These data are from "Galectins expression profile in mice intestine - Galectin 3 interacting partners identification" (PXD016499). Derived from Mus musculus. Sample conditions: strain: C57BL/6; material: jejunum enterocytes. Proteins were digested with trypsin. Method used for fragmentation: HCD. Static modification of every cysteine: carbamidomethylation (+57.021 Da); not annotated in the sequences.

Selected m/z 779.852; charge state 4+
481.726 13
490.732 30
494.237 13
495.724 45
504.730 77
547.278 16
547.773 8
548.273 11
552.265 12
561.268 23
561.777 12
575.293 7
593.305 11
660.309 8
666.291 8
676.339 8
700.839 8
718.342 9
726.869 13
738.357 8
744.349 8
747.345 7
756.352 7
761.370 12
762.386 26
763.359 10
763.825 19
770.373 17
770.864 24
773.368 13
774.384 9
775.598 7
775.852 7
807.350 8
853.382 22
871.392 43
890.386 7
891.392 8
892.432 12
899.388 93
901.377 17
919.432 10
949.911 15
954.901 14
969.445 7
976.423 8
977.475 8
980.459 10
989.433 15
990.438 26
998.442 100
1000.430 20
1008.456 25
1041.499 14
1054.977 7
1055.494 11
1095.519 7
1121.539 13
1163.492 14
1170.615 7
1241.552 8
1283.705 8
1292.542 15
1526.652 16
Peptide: EGGHIVYDHLPTPSSPHES[+27.9949]ENEECVRI [85%]
Elemental formula: C132H198N38O48S | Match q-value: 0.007 | Order taken from the database: E1-I5, Y7-D8, P13-S14, P16-H17, S19-E20, N21-E22, E23-I27
Assignments:
- b5, 494.237
- b9-H2O++, 495.724
- b9++, 504.730
- b10-H2O++, 552.265
- b10++, 561.268
- b6-H2O, 575.293
- b6, 593.305
- b12++, 660.309
- y5, 676.339
- b7-H2O, 738.357
- y12++, 763.825
- precursor-NH3++++, 775.598
- precursor-NH3++++ isotope, 775.852
- y13++, 807.350
- b8-H2O, 853.382
- b8, 871.392
- y15-H2O++, 890.386
- y15++, 899.388
- y7, 919.432
- y16++, 949.911
- b18++, 977.475
- a9, 980.459
- y17-H2O++, 989.433
- b9-H2O, 990.438
- y17++, 998.442
- b9, 1008.456
- y18++, 1054.977
- b10, 1121.539
- y9, 1163.492
- y10, 1292.542
- y12, 1526.652